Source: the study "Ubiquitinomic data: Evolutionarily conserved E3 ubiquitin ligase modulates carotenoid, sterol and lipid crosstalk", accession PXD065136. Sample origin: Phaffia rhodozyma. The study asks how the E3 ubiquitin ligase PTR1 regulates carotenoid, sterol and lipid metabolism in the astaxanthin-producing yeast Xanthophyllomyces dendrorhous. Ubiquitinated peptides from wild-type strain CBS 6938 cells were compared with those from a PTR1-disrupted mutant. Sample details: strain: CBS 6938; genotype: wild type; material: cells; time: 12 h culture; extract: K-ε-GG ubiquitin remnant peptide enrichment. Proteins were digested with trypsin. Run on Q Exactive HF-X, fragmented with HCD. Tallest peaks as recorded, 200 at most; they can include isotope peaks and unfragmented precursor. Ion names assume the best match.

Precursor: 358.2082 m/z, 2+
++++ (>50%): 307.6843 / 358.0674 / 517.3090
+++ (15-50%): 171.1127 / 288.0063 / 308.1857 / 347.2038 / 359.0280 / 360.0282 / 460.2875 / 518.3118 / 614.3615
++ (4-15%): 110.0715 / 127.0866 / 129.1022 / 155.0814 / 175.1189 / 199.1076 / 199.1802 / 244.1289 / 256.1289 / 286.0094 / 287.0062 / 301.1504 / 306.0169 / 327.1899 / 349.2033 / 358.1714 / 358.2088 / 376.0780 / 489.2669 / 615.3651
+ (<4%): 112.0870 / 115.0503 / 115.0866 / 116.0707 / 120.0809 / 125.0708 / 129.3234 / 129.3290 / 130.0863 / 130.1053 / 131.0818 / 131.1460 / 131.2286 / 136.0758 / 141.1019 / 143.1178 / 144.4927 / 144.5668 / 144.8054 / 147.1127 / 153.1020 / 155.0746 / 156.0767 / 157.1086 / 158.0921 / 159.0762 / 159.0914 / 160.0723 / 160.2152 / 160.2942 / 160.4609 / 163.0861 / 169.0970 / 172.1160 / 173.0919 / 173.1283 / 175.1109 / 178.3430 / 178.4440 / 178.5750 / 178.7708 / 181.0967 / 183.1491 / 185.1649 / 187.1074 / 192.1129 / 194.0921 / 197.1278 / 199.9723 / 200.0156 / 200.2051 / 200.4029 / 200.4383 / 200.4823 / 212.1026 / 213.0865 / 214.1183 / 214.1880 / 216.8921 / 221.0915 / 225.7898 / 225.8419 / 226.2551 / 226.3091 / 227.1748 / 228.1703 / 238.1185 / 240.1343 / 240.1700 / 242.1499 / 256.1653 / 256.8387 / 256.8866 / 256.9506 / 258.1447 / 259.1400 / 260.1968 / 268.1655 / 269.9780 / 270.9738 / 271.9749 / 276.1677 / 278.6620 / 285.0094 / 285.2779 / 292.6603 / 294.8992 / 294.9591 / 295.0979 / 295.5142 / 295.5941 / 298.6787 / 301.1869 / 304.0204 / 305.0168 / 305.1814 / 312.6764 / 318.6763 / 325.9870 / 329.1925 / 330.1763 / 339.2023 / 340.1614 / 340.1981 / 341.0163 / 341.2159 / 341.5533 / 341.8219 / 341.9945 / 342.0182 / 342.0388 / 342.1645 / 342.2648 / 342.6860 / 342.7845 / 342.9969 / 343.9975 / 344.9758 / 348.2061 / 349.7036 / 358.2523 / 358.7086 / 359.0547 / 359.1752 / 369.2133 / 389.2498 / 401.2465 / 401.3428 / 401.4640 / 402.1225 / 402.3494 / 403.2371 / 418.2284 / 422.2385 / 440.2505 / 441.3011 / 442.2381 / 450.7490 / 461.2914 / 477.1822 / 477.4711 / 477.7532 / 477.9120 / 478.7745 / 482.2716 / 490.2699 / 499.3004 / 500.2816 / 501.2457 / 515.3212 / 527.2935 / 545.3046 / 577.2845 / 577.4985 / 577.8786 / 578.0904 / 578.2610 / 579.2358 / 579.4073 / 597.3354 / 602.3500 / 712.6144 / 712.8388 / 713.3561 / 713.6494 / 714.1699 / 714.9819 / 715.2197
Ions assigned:
  175.12 y1 +R
  276.17 y2 +T
  347.20 y3 +A
  460.29 y4 +L
  517.31 y5 +G
  614.36 y6 +P
  307.68 y6(2+)
  199.11 b2 +TP
  256.13 b3 +G
  369.21 b4 +L
  440.25 b5 +A
  157.11 y1-H2O
  158.09 y1-NH3
  259.14 y2-NH3
  329.19 y3-H2O
  330.18 y3-NH3
  499.30 y5-H2O
  500.28 y5-NH3
  597.34 y6-NH3
  298.68 y6-H2O(2+)
  181.10 b2-H2O
  238.12 b3-H2O
  422.24 b5-H2O
  171.11 a2
  341.22 a4
  349.20 precursor-H2O(2+)
  358.21 precursor(2+)
  127.09 int. PG-CO
  155.08 int. PG
  173.09 int. AT
  242.15 int. GLA
  268.17 int. PGL
  339.20 int. PGLA
  112.09 imm R-NH3
  172.12 a2+i
  308.19 y6(2+)+i
  348.21 y3+i
  349.70 precursor-H2O(2+)+i
  358.71 precursor(2+)+i
  461.29 y4+i
  518.31 y5+i
  615.37 y6+i
Suggested sequence: TPGLATR
Certainty: very high, 99%
Next best: none
PTMs: none | Molecular formula: C30H54N10O10 | Precursor error: -0.8 ppm | From protein: Glucose-6-phosphate 1-dehydrogenase (A0A0F7SRZ7) | Residues: 337-343 | Residues the ladder does not order: none